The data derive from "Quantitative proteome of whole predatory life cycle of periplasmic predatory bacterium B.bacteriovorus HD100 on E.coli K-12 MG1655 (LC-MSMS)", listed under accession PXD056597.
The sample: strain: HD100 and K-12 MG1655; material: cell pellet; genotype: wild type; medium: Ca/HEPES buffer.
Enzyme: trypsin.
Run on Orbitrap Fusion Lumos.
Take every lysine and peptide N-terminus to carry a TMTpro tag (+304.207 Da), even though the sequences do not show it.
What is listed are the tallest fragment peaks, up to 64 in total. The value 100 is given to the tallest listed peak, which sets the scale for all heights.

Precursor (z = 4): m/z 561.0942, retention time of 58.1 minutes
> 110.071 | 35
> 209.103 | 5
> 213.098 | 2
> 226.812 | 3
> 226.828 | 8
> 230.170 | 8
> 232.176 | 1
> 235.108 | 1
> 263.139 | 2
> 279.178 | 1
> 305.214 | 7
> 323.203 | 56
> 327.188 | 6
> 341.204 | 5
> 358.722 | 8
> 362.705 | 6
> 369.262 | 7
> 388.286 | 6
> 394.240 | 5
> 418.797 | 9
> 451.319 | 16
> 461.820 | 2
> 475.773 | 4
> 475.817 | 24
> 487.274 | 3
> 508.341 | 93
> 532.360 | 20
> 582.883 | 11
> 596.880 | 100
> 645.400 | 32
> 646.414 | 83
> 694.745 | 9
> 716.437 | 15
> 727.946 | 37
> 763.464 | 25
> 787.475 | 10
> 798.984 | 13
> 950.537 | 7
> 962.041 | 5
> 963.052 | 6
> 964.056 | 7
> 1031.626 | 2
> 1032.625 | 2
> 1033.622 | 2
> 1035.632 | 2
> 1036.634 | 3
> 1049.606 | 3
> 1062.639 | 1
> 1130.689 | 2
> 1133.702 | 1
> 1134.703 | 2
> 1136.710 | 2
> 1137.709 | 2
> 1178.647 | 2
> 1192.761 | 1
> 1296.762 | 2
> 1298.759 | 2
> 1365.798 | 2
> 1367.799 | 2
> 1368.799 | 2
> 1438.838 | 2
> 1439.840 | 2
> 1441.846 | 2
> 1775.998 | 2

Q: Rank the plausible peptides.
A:
  KVNLEVYAAHGK, 0.99

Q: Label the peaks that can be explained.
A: 110.071 imm. H | 209.103 internal-AH | 235.108 internal-YA | 263.139 internal-VY | 305.214 whole tag | 323.203 y3²⁺ | 358.722 y4²⁺ | 369.262 b1²⁺ | 394.240 y5²⁺ | 418.797 b2²⁺ | 451.319 y1 | 475.773 y6²⁺ | 475.817 b3²⁺ | 508.341 y2 | 532.360 b4²⁺ | 596.880 b5²⁺ | 645.400 y3 | 646.414 b6²⁺ | 716.437 y4 | 727.946 b7²⁺ | 763.464 b8²⁺ | 787.475 y5 | 798.984 b9²⁺ | 950.537 y6 | 1049.606 y7 | 1178.647 y8 | 1192.761 b5

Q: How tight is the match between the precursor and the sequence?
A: Calculation gives m/z 561.0938, hence an error of +0.6 ppm.